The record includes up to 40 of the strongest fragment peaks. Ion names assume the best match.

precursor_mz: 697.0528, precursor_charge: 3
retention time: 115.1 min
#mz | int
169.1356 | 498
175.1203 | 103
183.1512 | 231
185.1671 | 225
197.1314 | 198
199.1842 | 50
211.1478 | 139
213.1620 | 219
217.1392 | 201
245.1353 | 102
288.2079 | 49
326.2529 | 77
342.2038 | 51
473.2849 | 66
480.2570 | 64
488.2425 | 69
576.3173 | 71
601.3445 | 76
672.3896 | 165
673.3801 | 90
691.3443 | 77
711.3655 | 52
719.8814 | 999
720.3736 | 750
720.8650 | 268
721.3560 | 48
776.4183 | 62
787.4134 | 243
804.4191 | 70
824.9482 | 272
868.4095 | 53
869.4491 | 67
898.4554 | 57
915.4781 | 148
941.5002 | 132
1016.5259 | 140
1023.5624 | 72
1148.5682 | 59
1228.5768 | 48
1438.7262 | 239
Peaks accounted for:
- y1, 175.1203
- a2, 217.1392
- b2, 245.1353
- LDL internal, 342.2038
- y5, 576.3173
- y6, 691.3443
- y13-17(2+), 711.3655
- y13(2+), 719.8814
- y14(2+), 776.4183
- y7-17, 787.4134
- y7, 804.4191
- y15(2+), 824.9482
- y8, 941.5002
- y13, 1438.7262
Sequence: IMPVPIPLDTAHLDLSSNR 99%
Chemical formula: C92H153N25O28S
Cleavage: one end was not made by the enzyme
Residues the ladder does not order: I1-M2, P3-V4, P7-A11, L15-N18

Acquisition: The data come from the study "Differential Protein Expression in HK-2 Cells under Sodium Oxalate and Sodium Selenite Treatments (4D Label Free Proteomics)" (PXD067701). Origin (species): Homo sapiens. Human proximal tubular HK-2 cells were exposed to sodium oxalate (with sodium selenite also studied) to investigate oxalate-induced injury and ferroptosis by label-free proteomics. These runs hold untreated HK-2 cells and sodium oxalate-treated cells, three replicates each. The sample: strain: HK-2; material: cells; treatment: sodium oxalate. Digestion enzyme: trypsin. The fragmentation method was HCD, and the measurements were made on Q Exactive.